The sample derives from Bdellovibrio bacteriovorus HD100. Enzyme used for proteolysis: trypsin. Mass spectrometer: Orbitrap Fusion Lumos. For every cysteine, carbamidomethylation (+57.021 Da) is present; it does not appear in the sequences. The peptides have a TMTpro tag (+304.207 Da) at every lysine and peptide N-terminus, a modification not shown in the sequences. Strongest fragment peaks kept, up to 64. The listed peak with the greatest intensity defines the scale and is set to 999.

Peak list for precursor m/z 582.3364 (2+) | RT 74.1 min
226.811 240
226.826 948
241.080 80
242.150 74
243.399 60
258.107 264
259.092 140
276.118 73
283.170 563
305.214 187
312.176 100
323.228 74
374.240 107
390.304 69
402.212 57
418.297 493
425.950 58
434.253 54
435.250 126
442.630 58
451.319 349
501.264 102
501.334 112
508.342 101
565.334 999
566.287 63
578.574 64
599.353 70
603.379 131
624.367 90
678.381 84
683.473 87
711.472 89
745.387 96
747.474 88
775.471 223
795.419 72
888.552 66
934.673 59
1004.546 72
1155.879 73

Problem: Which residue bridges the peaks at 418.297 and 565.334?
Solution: A residue mass of 147.035, that of methionine (M) with oxidation, matches the observed gap of 147.037.

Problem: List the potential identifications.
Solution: LM[+15.9949]PLLQE
Match confidence: secure
Not ruled out: none close

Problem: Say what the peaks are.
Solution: 276.118 = y2, 418.297 = b1, 565.334 = b2, 775.471 = b4, 888.552 = b5, 258.107 = y2-H2O, 259.092 = y2-NH3, 501.334 = b2-CH4SO, 711.472 = b4-CH4SO, 390.304 = a1, 747.474 = a4, 305.214 = intact tag